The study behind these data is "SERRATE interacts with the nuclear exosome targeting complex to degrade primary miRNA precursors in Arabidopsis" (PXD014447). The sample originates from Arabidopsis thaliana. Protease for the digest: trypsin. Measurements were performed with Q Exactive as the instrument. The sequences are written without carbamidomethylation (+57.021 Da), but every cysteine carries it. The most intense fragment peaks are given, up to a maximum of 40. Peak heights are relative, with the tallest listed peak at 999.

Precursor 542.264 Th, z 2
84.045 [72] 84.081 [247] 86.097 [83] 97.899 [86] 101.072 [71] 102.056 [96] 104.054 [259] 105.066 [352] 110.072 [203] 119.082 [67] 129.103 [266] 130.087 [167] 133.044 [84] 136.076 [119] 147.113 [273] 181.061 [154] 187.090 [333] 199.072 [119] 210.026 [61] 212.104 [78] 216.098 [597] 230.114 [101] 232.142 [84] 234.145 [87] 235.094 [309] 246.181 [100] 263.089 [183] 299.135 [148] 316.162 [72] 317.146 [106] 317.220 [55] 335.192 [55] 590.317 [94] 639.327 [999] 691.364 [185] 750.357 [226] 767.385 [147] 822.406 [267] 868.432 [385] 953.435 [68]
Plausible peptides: {"SQTQPFYGR": "near certain"}
Modified residues: none
Theoretical neutral mass: 1082.5145 Da
Bonds covered: 4 of 8
Observed mass: 1082.513 Da
Residues whose order the peaks leave open: S1-Q2, P5-Y7, G8-R9
Fragment matches:
| m/z | ion |
|---|---|
| 232.142 | y2 |
| 639.327 | y5 |
| 767.385 | y6 |
| 868.432 | y7 |
| 216.098 | b2 |
| 317.146 | b3 |
| 750.357 | y6-NH3 |
| 199.072 | b2-NH3 |
| 299.135 | b3-H2O |
| 84.045 | imm(Q-NH3) |
| 101.072 | imm(Q) |
| 136.076 | imm(Y) |
Likely co-fragmented peptide: MMMTSGEAVK, charge 2, m/z 542.75; its peaks: y1 147.113, y2 246.181, b2 263.089, y3 317.220, y6 590.317, y7 691.364, y8 822.406